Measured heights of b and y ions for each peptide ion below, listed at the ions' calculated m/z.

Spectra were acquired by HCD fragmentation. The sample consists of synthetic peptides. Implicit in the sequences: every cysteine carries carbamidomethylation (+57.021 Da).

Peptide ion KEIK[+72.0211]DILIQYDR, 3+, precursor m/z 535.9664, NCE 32
[
175.119 : 65 [y(1)]
258.145 : 7 [b(2)]
286.176 : 1 [b(4)^2]
290.146 : 12 [y(2)]
291.138 : 7 [y(4)^2]
343.690 : 12 [b(5)^2]
347.680 : 5 [y(5)^2]
400.232 : 8 [b(6)^2]
453.209 : 54 [y(3)]
456.774 : 4 [b(7)^2]
571.345 : 13 [b(4)]
581.268 : 100 [y(4)]
618.335 : 1 [y(9)^2]
686.372 : 60 [b(5)]
694.352 : 93 [y(5)]
799.456 : 72 [b(6)]
807.436 : 22 [y(6)]
912.540 : 48 [b(7)]
1025.624 : 4 [b(8)]
1035.547 : 1 [y(8)]
]

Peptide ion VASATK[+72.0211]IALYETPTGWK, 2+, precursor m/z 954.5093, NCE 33
[
147.113 : 7 [y(1)]
171.113 : 15 [b(2)]
258.145 : 12 [b(3)]
329.182 : 41 [b(4)]
333.192 : 9 [y(2)]
390.214 : 16 [y(3)]
430.230 : 5 [b(5)]
491.261 : 8 [y(4)]
588.314 : 100 [y(5)]
630.346 : 10 [b(6)]
689.362 : 38 [y(6)]
743.430 : 5 [b(7)]
790.422 : 1 [y(13)^2]
814.467 : 5 [b(8)]
818.404 : 22 [y(7)]
927.551 : 1 [b(9)]
981.468 : 47 [y(8)]
1094.552 : 36 [y(9)]
1165.589 : 85 [y(10)]
1278.673 : 39 [y(11)]
1478.789 : 13 [y(12)]
1579.837 : 7 [y(13)]
1650.874 : 1 [y(14)]
]

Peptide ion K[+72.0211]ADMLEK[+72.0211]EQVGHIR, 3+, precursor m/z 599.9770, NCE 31
[
175.119 : 100 [y(1)]
213.135 : 12 [y(3)^2]
241.645 : 5 [y(4)^2]
288.203 : 52 [y(2)]
387.187 : 39 [b(3)]
419.730 : 1 [y(7)^2]
425.262 : 26 [y(3)]
480.739 : 1 [b(7)^2]
482.283 : 99 [y(4)]
518.228 : 6 [b(4)]
519.788 : 14 [y(8)^2]
545.260 : 8 [b(8)^2]
581.352 : 39 [y(5)]
584.309 : 7 [y(9)^2]
609.290 : 2 [b(9)^2]
631.312 : 15 [b(5)]
640.852 : 11 [y(10)^2]
658.824 : 1 [b(10)^2]
706.372 : 14 [y(11)^2]
709.410 : 27 [y(6)]
755.864 : 9 [b(12)^2]
760.355 : 8 [b(6)]
763.885 : 27 [y(12)^2]
799.404 : 26 [y(13)^2]
838.453 : 24 [y(7)]
960.471 : 3 [b(7)]
1038.569 : 21 [y(8)]
1089.513 : 2 [b(8)]
1167.612 : 6 [y(9)]
1217.572 : 1 [b(9)]
1280.696 : 3 [y(10)]
1316.640 : 3 [b(10)]
]

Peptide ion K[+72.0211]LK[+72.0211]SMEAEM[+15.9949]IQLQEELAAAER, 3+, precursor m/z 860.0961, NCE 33
[
175.119 : 55 [y(1)]
304.162 : 13 [y(2)]
314.207 : 34 [b(2)]
375.199 : 33 [y(3)]
431.223 : 8 [b(6)^2]
446.236 : 38 [y(4)]
466.742 : 9 [b(7)^2]
514.324 : 34 [b(3)]
517.273 : 42 [y(5)]
531.263 : 9 [b(8)^2]
601.356 : 10 [b(4)]
604.781 : 7 [b(9)^2]
630.357 : 36 [y(6)]
661.323 : 9 [b(10)^2]
759.385 : 43 [y(13)^2]
759.400 : 43 [y(7)]
861.439 : 32 [b(6)]
888.442 : 72 [y(8)]
932.476 : 23 [b(7)]
989.466 : 9 [y(17)^2]
1016.501 : 100 [y(9)]
1061.518 : 20 [b(8)]
1129.585 : 82 [y(10)]
1208.554 : 26 [b(9)]
1257.643 : 43 [y(11)]
1370.727 : 16 [y(12)]
]

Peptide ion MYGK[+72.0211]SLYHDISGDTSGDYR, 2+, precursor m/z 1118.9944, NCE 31
[
175.119 : 65 [y(1)]
295.111 : 15 [b(2)]
338.182 : 100 [y(2)]
352.133 : 4 [b(3)]
479.199 : 3 [y(9)^2]
510.231 : 49 [y(4)]
552.249 : 71 [b(4)]
593.255 : 41 [y(11)^2]
597.263 : 9 [y(5)]
639.281 : 7 [b(5)]
661.784 : 19 [y(12)^2]
698.310 : 36 [y(6)]
743.316 : 8 [y(13)^2]
752.365 : 7 [b(6)]
813.337 : 6 [y(7)]
843.374 : 10 [y(15)^2]
870.359 : 10 [y(8)]
957.391 : 51 [y(9)]
971.943 : 30 [y(17)^2]
1052.487 : 21 [b(8)]
1053.474 : 27 [y(18)^2]
1070.475 : 20 [y(10)]
1167.514 : 18 [b(9)]
1185.502 : 19 [y(11)]
1280.598 : 29 [b(10)]
1322.561 : 39 [y(12)]
1367.630 : 17 [b(11)]
1485.624 : 12 [y(13)]
1539.678 : 8 [b(13)]
1685.740 : 3 [y(15)]
1899.807 : 38 [b(17)]
]

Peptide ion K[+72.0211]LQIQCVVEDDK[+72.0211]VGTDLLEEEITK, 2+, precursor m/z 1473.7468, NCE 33
[
147.113 : 8 [y(1)]
248.160 : 26 [y(2)]
314.207 : 84 [b(2)]
361.245 : 14 [y(3)]
442.266 : 100 [b(3)]
490.287 : 13 [y(4)]
555.350 : 27 [b(4)]
619.330 : 23 [y(5)]
683.409 : 11 [b(5)]
748.372 : 37 [y(6)]
861.456 : 16 [y(7)]
974.540 : 17 [y(8)]
1089.567 : 12 [y(9)]
1247.637 : 34 [y(11)]
1346.705 : 8 [y(12)]
1776.875 : 6 [y(15)]
]

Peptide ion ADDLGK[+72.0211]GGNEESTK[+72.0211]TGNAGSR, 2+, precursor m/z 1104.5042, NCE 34
[
175.119 : 29 [y(1)]
187.071 : 13 [b(2)]
262.151 : 9 [y(2)]
302.098 : 58 [b(3)]
319.172 : 25 [y(3)]
390.210 : 20 [y(4)]
415.182 : 7 [b(4)]
472.204 : 9 [b(5)]
504.252 : 11 [y(5)]
561.274 : 46 [y(6)]
662.322 : 61 [y(7)]
672.320 : 7 [b(6)]
729.341 : 7 [b(7)]
862.438 : 25 [y(8)]
963.485 : 27 [y(9)]
1029.448 : 5 [b(10)]
1050.517 : 56 [y(10)]
1179.560 : 39 [y(11)]
1308.603 : 18 [y(12)]
1422.646 : 15 [y(13)]
1479.667 : 30 [y(14)]
1536.688 : 100 [y(15)]
1736.805 : 6 [y(16)]
1793.826 : 12 [y(17)]
]

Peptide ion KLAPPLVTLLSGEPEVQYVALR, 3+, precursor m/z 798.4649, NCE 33
[
175.119 : 34 [y(1)]
288.203 : 5 [y(2)]
313.223 : 6 [b(3)]
359.240 : 12 [y(3)]
360.244 : 3 [b(7)^2]
410.768 : 5 [b(8)^2]
458.309 : 14 [y(4)]
537.801 : 32 [y(9)^2]
620.413 : 11 [b(6)]
621.372 : 13 [y(5)]
660.400 : 4 [b(13)^2]
719.481 : 12 [b(7)]
749.430 : 23 [y(6)]
820.529 : 16 [b(8)]
848.499 : 25 [y(7)]
933.613 : 19 [b(9)]
977.541 : 10 [y(8)]
1046.697 : 4 [b(10)]
1074.594 : 100 [y(9)]
1076.604 : 10 [y(20)^2]
1133.729 : 4 [b(11)]
1190.751 : 4 [b(12)]
1203.637 : 7 [y(10)]
1260.658 : 19 [y(11)]
1319.793 : 12 [b(13)]
1347.690 : 22 [y(12)]
1460.774 : 4 [y(13)]
]

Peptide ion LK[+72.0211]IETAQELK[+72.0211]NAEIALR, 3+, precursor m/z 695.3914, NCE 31
[
175.119 : 34 [y(1)]
278.671 : 1 [b(4)^2]
288.203 : 12 [y(2)]
301.187 : 2 [y(5)^2]
314.207 : 31 [b(2)]
359.240 : 20 [y(3)]
364.713 : 9 [b(6)^2]
427.292 : 11 [b(3)]
472.324 : 23 [y(4)]
493.264 : 5 [b(8)^2]
493.785 : 10 [y(8)^2]
549.806 : 10 [b(9)^2]
556.334 : 7 [b(4)]
601.367 : 27 [y(5)]
649.864 : 2 [b(10)^2]
657.382 : 23 [b(5)]
672.404 : 27 [y(6)]
728.419 : 9 [b(6)]
786.447 : 84 [y(7)]
856.477 : 9 [b(7)]
863.467 : 100 [b(14)^2]
955.528 : 2 [b(16)^2]
985.520 : 20 [b(8)]
986.563 : 52 [y(8)]
1098.604 : 15 [b(9)]
1099.647 : 22 [y(9)]
1228.690 : 2 [y(10)]
1298.720 : 1 [b(10)]
1356.748 : 1 [y(11)]
]

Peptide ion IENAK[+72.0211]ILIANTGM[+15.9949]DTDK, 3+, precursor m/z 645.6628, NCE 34
[
147.113 : 100 [y(1)]
243.134 : 53 [b(2)]
262.140 : 15 [y(2)]
357.177 : 25 [b(3)]
363.187 : 29 [y(3)]
428.214 : 27 [b(4)]
628.330 : 88 [b(5)]
682.271 : 41 [y(6)]
741.414 : 99 [b(6)]
783.319 : 37 [y(7)]
854.498 : 50 [b(7)]
897.362 : 59 [y(8)]
968.399 : 79 [y(9)]
]

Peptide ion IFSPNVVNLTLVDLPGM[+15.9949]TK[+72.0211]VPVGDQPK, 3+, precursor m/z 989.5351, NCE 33
[
147.113 : 13 [y(1)]
244.166 : 18 [y(2)]
261.160 : 11 [b(2)]
348.192 : 6 [b(3)]
372.224 : 7 [y(3)]
445.245 : 5 [b(4)]
544.273 : 9 [y(5)]
658.356 : 14 [b(6)]
740.394 : 100 [y(7)]
839.462 : 21 [y(8)]
871.467 : 8 [b(8)]
1039.578 : 12 [y(9)]
1140.626 : 10 [y(10)]
1198.683 : 6 [b(11)]
1412.778 : 7 [b(13)]
]